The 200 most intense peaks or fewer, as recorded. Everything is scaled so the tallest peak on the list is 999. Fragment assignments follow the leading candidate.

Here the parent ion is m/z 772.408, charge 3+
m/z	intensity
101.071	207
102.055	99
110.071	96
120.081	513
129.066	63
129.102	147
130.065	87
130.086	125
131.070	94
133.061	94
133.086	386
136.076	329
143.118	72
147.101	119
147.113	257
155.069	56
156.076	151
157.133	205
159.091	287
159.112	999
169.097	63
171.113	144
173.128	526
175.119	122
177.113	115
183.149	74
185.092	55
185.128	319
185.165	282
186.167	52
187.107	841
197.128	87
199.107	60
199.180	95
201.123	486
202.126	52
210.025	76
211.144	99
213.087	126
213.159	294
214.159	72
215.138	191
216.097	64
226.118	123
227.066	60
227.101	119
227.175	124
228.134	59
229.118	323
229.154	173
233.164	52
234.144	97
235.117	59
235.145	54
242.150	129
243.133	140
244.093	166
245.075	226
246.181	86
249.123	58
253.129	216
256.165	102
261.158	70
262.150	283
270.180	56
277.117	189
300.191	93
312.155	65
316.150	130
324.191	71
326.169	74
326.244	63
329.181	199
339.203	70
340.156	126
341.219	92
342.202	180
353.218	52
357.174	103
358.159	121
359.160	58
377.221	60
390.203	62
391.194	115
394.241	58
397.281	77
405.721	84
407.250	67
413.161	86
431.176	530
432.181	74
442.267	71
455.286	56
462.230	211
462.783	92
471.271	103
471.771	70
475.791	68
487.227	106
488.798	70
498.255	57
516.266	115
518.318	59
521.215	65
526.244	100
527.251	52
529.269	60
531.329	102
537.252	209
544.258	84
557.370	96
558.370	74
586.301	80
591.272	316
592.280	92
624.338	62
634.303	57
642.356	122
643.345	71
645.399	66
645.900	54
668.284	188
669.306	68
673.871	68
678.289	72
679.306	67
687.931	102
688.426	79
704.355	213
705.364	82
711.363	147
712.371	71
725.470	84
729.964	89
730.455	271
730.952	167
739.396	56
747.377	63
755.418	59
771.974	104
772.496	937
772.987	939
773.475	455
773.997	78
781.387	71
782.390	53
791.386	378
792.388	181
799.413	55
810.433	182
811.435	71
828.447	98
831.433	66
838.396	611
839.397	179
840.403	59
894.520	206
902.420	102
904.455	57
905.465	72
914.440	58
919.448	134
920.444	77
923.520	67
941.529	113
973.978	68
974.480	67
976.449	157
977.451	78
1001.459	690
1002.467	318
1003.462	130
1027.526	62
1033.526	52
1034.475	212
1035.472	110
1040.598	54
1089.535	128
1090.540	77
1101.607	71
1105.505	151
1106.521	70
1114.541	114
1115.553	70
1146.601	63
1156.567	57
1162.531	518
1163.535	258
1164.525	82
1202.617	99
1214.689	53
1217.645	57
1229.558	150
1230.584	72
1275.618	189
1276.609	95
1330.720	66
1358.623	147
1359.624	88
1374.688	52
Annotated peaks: {"175.119": "y1 +R", "262.150": "y2 +S", "391.194": "y3 +E", "462.230": "y4 +A", "591.272": "y5 +E", "704.355": "y6 +I", "791.386": "y7 +S", "919.448": "y8 +Q", "1034.475": "y9 +D", "1105.505": "y10 +A", "1162.531": "y11 +G", "1275.618": "y12 +I", "1374.688": "y13 +V", "185.128": "b2 +LA", "256.165": "b3 +A", "828.447": "b9", "941.529": "b10 +L", "1040.598": "b11 +V", "902.420": "y8-NH3", "544.258": "y10-H2O^2+", "339.203": "b4-H2O", "624.338": "b7-H2O", "711.363": "b8-H2O", "810.433": "b9-H2O", "923.520": "b10-H2O", "157.133": "a2", "242.150": "internal-IGA", "244.093": "internal-GAD", "270.180": "internal-VIG", "300.191": "internal-SVL", "326.244": "internal-LVI", "329.181": "internal-QSI", "341.219": "internal-VIGA", "357.174": "internal-IGAD", "101.071": "immonium Q", "102.055": "immonium E", "592.280": "y5 isotope", "705.364": "y6 isotope", "712.371": "b8-H2O isotope", "792.388": "y7 isotope", "811.435": "b9-H2O isotope", "920.444": "y8 isotope", "1035.472": "y9 isotope", "1163.535": "y11 isotope"}
Matches:
  LAATADVSVLVIGADQSIEAESR - 0.99
PTMs: none
Elemental formula: C98H167N27O37
Theoretical neutral mass: 2314.2016 Da
Intensity explained: 23%
Bonds covered: 16 of 22
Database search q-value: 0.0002
Order not fixed by the main ion series: L1-A2, T4-V9
Looks chimeric with: SVEDIYGLMC[+57.0215]MVK (2+), giving y1 147.113, b2 187.107, y2 246.181, b3 316.150, y3 377.221, b4 431.176, y4 537.252, y7 838.396, y8 1001.459, y9 1114.541

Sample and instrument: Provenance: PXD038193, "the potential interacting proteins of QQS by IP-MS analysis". The sample analysed here came from Arabidopsis thaliana. Conditions of this sample: material: anthers; time: flower stage 12-15; genotype: QQS overexpression (35S:QQS-Flag); extract: anti-FLAG immunoprecipitation. Protein digestion was performed with trypsin. Instrument and fragmentation method: LTQ, HCD.